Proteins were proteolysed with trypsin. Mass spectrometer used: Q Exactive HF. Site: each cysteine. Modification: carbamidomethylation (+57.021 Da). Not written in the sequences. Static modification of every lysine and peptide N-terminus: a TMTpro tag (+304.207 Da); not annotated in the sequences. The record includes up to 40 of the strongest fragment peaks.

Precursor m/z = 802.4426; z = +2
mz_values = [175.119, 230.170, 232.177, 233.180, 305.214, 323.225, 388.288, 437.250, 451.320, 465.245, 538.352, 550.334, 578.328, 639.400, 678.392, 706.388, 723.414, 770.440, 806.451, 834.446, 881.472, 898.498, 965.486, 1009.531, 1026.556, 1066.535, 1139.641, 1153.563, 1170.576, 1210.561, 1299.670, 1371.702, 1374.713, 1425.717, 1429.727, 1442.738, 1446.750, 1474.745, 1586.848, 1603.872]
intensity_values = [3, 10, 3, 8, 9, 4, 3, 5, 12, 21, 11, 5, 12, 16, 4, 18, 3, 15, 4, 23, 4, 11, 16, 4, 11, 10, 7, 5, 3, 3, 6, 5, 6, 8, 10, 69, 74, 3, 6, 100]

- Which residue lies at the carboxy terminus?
  Lysine, written K.

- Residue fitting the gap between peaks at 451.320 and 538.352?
  They sit 87.032 apart, and that matches serine (S) (residue mass 87.032).

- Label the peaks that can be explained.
  451.32 [y1], 538.35 [y2], 639.40 [y3], 770.44 [y4], 898.50 [y5], 1026.56 [y6], 1139.64 [y7], 465.25 [b1], 578.33 [b2], 706.39 [b3], 834.45 [b4], 965.49 [b5], 1066.54 [b6], 1153.56 [b7], 881.47 [y5-NH3], 1009.53 [y6-NH3], 437.25 [a1], 550.33 [a2], 678.39 [a3], 806.45 [a4], 1603.87 [p], 305.21 [whole tag]

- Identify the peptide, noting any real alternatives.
  CIQQMTSK
Confidence: 0.99
Close rivals: -